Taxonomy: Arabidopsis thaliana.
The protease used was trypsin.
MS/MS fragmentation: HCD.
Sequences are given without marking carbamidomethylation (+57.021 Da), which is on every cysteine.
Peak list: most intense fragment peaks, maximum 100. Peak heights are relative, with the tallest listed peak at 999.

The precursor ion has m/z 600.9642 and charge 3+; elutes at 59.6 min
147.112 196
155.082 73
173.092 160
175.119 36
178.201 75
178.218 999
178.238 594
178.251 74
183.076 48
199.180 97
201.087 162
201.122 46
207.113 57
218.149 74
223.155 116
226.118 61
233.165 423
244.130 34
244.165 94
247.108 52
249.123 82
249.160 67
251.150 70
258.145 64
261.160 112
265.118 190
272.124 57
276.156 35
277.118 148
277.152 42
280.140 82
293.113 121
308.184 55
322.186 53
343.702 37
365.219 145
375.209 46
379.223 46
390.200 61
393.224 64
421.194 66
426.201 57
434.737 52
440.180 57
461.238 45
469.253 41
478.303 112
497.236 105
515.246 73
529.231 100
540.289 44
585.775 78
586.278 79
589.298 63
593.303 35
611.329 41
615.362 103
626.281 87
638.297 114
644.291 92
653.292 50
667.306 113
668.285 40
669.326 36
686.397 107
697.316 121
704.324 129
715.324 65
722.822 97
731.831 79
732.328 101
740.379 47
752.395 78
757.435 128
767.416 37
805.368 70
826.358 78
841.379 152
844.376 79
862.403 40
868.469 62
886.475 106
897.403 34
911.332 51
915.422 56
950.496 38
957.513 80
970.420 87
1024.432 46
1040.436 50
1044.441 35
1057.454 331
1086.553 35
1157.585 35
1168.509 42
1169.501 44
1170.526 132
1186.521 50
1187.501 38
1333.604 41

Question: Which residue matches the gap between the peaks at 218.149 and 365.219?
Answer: The separation is 147.070, consistent with phenylalanine (F) at residue mass 147.068.

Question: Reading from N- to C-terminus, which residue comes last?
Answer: Lysine, i.e. K.

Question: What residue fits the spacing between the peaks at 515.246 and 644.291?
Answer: Here the gap is 129.045, a match for glutamate (E) with its residue mass of 129.043.

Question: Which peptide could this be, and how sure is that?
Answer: EADKAEAEAEAAHIFAK - secure, 99%

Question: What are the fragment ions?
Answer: 147.112: y1, 173.092: a2, 183.076: b2-H2O, 201.087: b2, 201.122: y2-NH3, 218.149: y2, 249.123: b5-H2O++, 272.124: AEA internal, 280.140: AAH internal, 308.184: y5++, 322.186: AHI internal, 343.702: y6++, 365.219: y3, 379.223: y7++, 393.224: AAHI internal, 426.201: b4-H2O, 434.737: y8-H2O++, 469.253: AHIF internal, 478.303: y4, 497.236: b5-H2O, 515.246: b5, 615.362: y5, 626.281: b6-H2O, 644.291: b6, 653.292: b13-H2O++, 686.397: y6, 697.316: b7-H2O, 715.324: b7, 757.435: y7, 826.358: b8-H2O, 844.376: b8, 868.469: y8-H2O, 886.475: y8, 897.403: b9-H2O, 957.513: y9, 1044.441: b10, 1086.553: y10, 1157.585: y11, 1168.509: b12-H2O, 1169.501: b12-NH3, 1186.521: b12

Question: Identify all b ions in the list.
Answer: b2, b5, b6, b7, b8, b10 and b12.

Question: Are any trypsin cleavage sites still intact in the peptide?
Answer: Total missed: 1 (after K4).